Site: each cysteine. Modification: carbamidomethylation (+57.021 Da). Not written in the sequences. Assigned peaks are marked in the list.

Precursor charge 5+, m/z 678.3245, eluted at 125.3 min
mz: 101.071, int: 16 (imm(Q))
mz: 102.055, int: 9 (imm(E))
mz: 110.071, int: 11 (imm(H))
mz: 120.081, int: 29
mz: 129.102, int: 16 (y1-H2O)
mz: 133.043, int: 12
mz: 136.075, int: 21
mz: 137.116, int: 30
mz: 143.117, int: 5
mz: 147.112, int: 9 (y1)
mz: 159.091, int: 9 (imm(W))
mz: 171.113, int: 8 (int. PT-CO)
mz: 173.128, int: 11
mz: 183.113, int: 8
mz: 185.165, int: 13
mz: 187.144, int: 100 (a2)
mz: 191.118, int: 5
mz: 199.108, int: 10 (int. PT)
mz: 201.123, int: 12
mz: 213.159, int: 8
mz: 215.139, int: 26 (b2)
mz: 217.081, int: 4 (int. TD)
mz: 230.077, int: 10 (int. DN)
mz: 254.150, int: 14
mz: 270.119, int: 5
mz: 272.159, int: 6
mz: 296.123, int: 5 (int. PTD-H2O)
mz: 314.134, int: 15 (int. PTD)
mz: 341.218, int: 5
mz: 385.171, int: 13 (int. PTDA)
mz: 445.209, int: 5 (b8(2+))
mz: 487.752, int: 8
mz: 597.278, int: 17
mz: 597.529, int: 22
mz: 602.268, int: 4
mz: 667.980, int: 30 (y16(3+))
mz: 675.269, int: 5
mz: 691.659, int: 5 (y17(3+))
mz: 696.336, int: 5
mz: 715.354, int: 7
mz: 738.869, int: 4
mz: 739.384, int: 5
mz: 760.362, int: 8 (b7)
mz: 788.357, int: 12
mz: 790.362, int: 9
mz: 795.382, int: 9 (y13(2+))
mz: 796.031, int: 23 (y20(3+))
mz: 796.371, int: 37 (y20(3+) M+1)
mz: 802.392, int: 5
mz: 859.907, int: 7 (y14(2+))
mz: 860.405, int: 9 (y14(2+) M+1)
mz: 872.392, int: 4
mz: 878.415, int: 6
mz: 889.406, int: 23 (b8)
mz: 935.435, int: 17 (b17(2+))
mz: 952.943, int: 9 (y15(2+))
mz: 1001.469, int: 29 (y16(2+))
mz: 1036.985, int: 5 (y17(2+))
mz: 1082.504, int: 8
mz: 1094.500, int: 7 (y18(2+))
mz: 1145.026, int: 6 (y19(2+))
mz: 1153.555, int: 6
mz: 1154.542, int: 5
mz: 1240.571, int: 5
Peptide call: TIDNMGKEIPTDAPWEAQHADKWDKMTMK
Confidence: very likely
Formula: C147H227N39O47S3; Precursor neutral mass: 3386.586 Da; Order not fixed by the main ion series: T1-I2, D3-K7, Q18-M28

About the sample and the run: Source organism: Homo sapiens. The sample: material: prostate tissue (FFPE radical prostatectomy); extract: whole cell protein extract, SAX fractionated; method: Super-SILAC spike-in reference, Q Exactive. The enzyme used for digestion was trypsin. Fragmentation method: HCD.